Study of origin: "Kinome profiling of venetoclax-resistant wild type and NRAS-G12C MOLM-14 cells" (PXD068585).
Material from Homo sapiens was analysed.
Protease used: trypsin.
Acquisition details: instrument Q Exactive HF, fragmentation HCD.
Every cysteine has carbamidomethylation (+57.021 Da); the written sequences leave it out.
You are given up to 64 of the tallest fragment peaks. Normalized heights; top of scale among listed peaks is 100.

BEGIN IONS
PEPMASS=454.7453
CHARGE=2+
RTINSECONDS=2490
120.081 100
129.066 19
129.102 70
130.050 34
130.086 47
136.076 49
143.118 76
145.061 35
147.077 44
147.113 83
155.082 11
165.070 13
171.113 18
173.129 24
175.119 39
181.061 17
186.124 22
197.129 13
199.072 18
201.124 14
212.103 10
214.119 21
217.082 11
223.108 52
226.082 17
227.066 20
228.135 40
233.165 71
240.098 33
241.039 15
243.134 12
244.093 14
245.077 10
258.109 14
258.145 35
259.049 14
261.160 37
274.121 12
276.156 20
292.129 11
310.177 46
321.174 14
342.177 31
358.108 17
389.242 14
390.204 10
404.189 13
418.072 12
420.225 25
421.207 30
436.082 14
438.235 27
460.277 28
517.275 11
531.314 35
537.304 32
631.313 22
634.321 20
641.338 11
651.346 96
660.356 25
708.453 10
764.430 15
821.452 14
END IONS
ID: SGINVQYK
Reliability: very strong
Modifications: none; Formula: C40H65N11O13; Theoretical neutral mass: 907.4763 Da; Error: -0.3 ppm; Backbone bonds with an ion: 7 of 7; Protein match: Proto-oncogene tyrosine-protein kinase receptor Ret (RET, P07949); Location: 434-441; Order taken from the database: none
Explained peaks: 147.113 is y1, 310.177 is y2, 438.235 is y3, 537.304 is y4, 651.346 is y5, 764.430 is y6, 821.452 is y7, 145.061 is b2, 258.145 is b3, 129.102 is y1-H2O, 130.086 is y1-NH3, 420.225 is y3-H2O, 421.207 is y3-NH3, 634.321 is y5-NH3, 342.177 is int. NVQ, 136.076 is imm. Y